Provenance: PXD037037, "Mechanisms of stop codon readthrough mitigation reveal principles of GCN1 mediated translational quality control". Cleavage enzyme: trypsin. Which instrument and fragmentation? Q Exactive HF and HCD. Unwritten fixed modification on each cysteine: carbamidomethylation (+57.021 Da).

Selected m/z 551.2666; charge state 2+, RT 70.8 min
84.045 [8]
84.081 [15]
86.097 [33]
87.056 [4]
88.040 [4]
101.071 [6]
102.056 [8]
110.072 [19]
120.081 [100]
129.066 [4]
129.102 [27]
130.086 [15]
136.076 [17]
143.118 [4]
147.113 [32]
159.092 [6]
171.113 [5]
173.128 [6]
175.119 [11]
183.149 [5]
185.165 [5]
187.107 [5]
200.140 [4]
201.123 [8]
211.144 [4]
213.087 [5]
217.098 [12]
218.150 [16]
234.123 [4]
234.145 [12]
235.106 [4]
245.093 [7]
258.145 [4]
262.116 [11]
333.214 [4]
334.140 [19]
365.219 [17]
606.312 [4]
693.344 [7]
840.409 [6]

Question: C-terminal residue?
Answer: Residue: lysine (K).

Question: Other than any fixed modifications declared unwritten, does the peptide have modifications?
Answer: No, none to report.

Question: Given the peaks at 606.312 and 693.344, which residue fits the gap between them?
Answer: The spacing comes out at 87.032. That corresponds to serine (S), residue mass 87.032.

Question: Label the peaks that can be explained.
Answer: immonium K-NH3 = 84.08, immonium N = 87.06, immonium D = 88.04, immonium F = 120.08, y(1)-H2O = 129.10, y(1)-NH3 = 130.09, internal AV-CO = 143.12, y(1) = 147.11, internal AV = 171.11, internal VS = 187.11, internal FS-H2O = 217.10, a(2) = 234.12, y(2) = 234.15, internal FS = 235.11, b(2)-NH3 = 245.09, internal SAV = 258.15, b(2) = 262.12, y(3) = 333.21, y(6) = 606.31, y(7) = 693.34, y(8) = 840.41

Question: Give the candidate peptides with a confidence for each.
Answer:
  FNFSDSAVSK (secure)

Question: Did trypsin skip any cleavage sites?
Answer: No.

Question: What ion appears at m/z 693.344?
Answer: For m/z 693.344, the assignment is y(7): the last 7 residues (SDSAVSK), charge 1+.

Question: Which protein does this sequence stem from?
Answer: Methyltransferase FkbM domain-containing protein (CELE_R09H10.2, Q21881, Caenorhabditis elegans), residues 31 to 40.